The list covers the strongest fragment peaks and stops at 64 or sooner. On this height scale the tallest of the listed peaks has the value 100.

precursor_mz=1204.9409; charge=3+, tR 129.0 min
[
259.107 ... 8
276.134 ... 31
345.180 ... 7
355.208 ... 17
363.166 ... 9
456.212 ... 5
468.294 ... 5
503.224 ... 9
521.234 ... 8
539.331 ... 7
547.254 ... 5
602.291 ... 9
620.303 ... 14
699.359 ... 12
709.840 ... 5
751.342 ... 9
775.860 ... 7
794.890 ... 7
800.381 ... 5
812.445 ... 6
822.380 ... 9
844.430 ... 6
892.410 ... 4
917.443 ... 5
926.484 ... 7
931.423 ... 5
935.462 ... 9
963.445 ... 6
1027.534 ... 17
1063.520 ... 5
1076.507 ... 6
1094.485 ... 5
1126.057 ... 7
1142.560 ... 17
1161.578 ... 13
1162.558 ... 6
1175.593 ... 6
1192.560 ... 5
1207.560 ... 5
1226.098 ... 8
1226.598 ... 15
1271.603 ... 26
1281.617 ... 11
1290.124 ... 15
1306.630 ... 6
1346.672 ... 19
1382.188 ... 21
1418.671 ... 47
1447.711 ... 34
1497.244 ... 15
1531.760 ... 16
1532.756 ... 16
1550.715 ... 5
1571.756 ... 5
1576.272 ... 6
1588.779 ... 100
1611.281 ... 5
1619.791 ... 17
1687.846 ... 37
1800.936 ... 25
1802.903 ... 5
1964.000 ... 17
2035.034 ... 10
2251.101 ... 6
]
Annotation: y15 at 1687.846 | y15++ at 844.430 | y21++ at 1175.593 | y27++ at 1497.244 | b2 at 276.134 | b3 at 363.166 | b5 at 521.234 | b6 at 620.303 | b7 at 751.342 | b8 at 822.380 | b9 at 935.462 | b10 at 1063.520 | b11 at 1192.560 | b15 at 1550.715 | b2-NH3 at 259.107 | b5-H2O at 503.224 | b6-H2O at 602.291
First choice: FQSSAVMALQEASEAYLVGLFEDTNLCAIHAKR - 90%
Mods: none
Molecular formula: C159H250N42O50S2
Matched intensity: 24%
Protein match: Histone H3 (JAY77_15510, A0A9E4NMR2)
Location: 85-117
Order not shown by the fragments: F1-Q2, S4-A5, S13-A15, Y16-V18, G19-R33

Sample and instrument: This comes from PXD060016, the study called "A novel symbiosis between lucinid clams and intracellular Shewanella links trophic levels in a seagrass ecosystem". Recorded for this sample: organism: Loripes orbiculatus with symbionts (Candidatus Thiodiazotropha taylori, Shewanella sp.); material: gill tissue; setting: intertidal seagrass sediment. Digest: trypsin. Data were collected with HCD fragmentation on Q Exactive HF.